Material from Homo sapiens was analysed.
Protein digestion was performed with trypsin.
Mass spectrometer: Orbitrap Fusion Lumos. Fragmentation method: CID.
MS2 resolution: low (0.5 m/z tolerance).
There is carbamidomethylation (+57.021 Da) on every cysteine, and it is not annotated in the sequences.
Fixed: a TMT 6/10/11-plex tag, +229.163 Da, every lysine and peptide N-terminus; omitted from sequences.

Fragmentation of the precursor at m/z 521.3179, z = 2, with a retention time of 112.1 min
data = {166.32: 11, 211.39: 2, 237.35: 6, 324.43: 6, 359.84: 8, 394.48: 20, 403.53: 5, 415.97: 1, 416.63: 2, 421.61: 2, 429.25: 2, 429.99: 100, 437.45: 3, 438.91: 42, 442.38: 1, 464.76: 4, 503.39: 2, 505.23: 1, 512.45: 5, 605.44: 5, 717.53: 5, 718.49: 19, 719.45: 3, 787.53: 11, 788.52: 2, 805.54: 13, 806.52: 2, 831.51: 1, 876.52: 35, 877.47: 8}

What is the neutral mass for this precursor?
1040.621 Da = 2 × (m/z − 1.00728).

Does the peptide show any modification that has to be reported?
Negative.

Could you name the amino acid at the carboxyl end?
Phenylalanine, written F.

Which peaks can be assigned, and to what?
b6 876.52 | b4 718.49 | b5 805.54 | y1 166.32 | b5-H2O 787.53 | b6 M+1 877.47 | y3 324.43 | y2 237.35 | precursor-H2O^2+ 512.45 | b3 605.44 | y4 437.45 | b4 M+1 719.45 | b5 M+1 806.52 | b5-H2O M+1 788.52

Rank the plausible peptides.
#1 VLYLSAF (confidence 0.99)

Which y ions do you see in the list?
y1, y2, y3 and y4.

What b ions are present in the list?
b3, b4, b5 and b6.

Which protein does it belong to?
Thy-1 membrane glycoprotein (THY1, P04216), residues 88 to 94.

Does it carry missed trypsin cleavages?
None were missed.